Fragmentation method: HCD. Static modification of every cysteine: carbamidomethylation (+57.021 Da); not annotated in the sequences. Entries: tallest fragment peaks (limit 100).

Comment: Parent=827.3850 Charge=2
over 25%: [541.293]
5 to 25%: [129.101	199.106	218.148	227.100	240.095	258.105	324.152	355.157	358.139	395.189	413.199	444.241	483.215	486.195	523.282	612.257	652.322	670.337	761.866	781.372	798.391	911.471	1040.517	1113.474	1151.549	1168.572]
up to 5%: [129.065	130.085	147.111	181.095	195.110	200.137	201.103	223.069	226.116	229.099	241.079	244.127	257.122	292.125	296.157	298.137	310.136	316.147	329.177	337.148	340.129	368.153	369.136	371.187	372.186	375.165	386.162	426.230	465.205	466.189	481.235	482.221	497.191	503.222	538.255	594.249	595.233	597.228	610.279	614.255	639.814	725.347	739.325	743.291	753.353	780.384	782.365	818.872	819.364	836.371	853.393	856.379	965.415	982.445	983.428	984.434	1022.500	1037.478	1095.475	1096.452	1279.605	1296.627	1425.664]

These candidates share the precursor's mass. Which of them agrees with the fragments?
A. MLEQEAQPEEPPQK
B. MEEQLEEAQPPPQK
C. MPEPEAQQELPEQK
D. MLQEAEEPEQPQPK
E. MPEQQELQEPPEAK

E fits best. Match counts for b and y ions: 2 for A, 2 for B, 6 for C, 2 for D and 20 for E.

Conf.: near certain
Identified fragments: 147.111 [y1]; 218.148 [y2]; 444.241 [y4]; 541.293 [y5]; 670.337 [y6]; 798.391 [y7]; 911.471 [y8]; 1040.517 [y9]; 1168.572 [y10]; 1296.627 [y11]; 1425.664 [y12]; 761.866 [y13^2+]; 229.099 [b2]; 358.139 [b3]; 486.195 [b4]; 614.255 [b5]; 743.291 [b6]; 856.379 [b7]; 984.434 [b8]; 1113.474 [b9]; 129.101 [y1-18]; 130.085 [y1-17]; 200.137 [y2-18]; 329.177 [y3-18]; 426.230 [y4-18]; 523.282 [y5-18]; 652.322 [y6-18]; 780.384 [y7-18]; 781.372 [y7-17]; 1022.500 [y9-18]; 1151.549 [y10-17]; 1279.605 [y11-17]; 639.814 [y11-18^2+]; 753.353 [y13-17^2+]; 340.129 [b3-18]; 597.228 [b5-17]; 1095.475 [b9-18]; 1096.452 [b9-17]; 201.103 [a2]; 818.872 [parent-17^2+]; 195.110 [PP internal]; 199.106 [PE-28 internal]; 227.100 [PE internal]; 240.095 [EQ-18 internal]; 257.122 [QQ internal]; 258.105 [EQ internal]; 298.137 [PEA internal]; 324.152 [EPP internal]; 337.148 [PEQ-18 internal]; 355.157 [PEQ internal]; 368.153 [EQQ-18 internal]; 371.187 [QEL internal]; 386.162 [EQQ internal]; 395.189 [PPEA internal]; 483.215 [PEQQ internal]; 612.257 [PEQQE internal]